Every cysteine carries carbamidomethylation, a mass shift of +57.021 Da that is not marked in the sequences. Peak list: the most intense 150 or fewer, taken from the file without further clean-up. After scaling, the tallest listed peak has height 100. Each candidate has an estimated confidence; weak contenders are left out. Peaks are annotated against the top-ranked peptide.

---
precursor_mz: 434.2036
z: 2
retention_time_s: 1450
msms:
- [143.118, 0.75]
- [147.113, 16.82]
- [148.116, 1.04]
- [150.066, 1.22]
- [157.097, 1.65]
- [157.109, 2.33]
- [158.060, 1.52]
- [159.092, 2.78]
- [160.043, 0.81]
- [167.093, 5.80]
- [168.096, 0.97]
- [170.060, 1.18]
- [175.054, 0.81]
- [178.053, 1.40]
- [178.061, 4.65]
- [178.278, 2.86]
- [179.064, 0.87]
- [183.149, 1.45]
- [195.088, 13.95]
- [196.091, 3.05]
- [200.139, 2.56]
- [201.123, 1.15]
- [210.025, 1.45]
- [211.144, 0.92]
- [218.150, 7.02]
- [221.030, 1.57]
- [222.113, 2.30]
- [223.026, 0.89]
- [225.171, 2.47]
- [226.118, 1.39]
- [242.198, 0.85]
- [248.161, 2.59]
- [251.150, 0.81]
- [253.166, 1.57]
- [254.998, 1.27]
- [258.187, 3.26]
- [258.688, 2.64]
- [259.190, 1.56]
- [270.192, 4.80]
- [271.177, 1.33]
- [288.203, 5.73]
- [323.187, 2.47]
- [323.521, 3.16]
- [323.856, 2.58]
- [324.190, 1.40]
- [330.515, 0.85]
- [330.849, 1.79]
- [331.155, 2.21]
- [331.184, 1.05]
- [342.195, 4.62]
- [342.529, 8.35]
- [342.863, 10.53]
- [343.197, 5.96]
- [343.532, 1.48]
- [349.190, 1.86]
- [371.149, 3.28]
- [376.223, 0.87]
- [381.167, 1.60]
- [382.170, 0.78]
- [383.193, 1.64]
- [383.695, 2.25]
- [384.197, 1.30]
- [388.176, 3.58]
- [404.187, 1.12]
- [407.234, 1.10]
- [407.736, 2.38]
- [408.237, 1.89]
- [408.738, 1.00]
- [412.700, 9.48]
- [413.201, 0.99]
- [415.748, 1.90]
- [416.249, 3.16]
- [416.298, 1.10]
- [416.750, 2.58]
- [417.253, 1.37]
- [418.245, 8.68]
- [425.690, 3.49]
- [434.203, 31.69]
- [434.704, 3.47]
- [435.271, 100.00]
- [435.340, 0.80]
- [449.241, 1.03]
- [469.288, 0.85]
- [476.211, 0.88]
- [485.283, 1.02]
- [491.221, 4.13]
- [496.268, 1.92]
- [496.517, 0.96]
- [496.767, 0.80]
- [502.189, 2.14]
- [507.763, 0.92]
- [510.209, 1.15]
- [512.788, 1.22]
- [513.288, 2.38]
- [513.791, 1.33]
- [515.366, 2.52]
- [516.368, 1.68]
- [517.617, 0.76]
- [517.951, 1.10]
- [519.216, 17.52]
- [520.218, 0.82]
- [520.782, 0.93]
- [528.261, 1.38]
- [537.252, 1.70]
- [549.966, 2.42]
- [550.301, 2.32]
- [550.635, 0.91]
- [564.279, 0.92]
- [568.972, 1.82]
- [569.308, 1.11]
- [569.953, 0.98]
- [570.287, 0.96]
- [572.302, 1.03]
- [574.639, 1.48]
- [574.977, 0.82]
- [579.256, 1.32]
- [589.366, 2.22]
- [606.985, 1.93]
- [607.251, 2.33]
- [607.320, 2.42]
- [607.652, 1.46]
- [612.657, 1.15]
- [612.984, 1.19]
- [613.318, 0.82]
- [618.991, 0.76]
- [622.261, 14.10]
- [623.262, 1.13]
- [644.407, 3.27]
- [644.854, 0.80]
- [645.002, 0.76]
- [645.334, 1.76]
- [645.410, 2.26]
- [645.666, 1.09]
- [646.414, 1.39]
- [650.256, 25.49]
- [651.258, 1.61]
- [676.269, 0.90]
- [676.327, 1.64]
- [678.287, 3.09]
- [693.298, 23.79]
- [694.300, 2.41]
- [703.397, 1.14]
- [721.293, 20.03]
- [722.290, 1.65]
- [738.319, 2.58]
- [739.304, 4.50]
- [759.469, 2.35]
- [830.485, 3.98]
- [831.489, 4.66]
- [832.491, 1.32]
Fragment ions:
mz,ion
147.113,y1 +K
218.150,y2 +A
349.190,y3 +M
537.252,y5 +GM
175.054,b1 +[Carbamyl]-M
331.155,b2 +R
388.176,b3 +G
519.216,b4 +M
650.256,b5 +M
721.293,b6 +A
200.139,y2-H2O
201.123,y2-NH3
676.327,y6-NH3
371.149,b3-NH3
502.189,b4-NH3
491.221,a4
622.261,a5
693.298,a6
425.690,precursor-NH3^2
434.203,precursor^2
476.211,int RGMM
148.116,y1 iso1
434.704,precursor^2 iso1
520.218,b4 iso1
623.262,a5 iso1
651.258,b5 iso1
694.300,a6 iso1
722.290,b6 iso1
Peptide: [Carbamyl]-MRGMMAK (confidence 90%)
Molecular formula: C33H62N12O9S3 | Explained intensity: 35% | Bonds covered: 6 of 6 | Protein match: Hyaluronan mediated motility receptor (HMMR, O75330) | Position in protein: 181-187 | Species: Homo sapiens | Order not fixed by the main ion series: none

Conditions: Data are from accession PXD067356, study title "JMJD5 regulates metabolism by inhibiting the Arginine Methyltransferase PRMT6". Species listed for the study: Homo sapiens and Mus musculus. The study asks how the dioxygenase JMJD5 acts on its targets and identifies arginine hydroxylation of ISY1, which then inhibits PRMT6. These runs analyse ISY1 in the presence of wild-type or catalytically dead JMJD5, in triplicate, presumably to detect the JMJD5-dependent hydroxylation. Proteolysis: trypsin. The mass spectrometer used was Orbitrap Fusion Lumos, with HCD as the fragmentation method.